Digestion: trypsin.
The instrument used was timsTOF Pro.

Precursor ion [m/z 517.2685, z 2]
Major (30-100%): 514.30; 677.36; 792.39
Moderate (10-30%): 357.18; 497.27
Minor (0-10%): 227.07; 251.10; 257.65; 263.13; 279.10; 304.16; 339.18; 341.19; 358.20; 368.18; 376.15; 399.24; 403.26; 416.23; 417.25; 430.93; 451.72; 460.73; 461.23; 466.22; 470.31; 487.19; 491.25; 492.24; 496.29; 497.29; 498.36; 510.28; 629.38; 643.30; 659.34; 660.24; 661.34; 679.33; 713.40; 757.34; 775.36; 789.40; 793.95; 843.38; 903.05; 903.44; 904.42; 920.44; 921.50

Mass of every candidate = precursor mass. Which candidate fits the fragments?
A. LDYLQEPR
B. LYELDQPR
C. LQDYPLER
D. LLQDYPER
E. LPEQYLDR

Option C. Compare the matched b and y ions: 2 for A, 2 for B, 10 for C, 3 for D and 2 for E.

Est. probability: 99%
Matched peaks: internal-DY-CO (251.10), y4++ (257.65), internal-DY (279.10), y2 (304.16), y5++ (339.18), b3 (357.18), internal-DYP (376.15), y3-H2O (399.24), y3 (417.25), y7-H2O++ (451.72), y7++ (460.73), y7++ 13C (461.23), y4-H2O (496.29), y4-NH3 (497.27), y4 (514.30), y5 (677.36), y6-NH3 (775.36), y6 (792.39), y7-NH3 (903.44), y7 (920.44)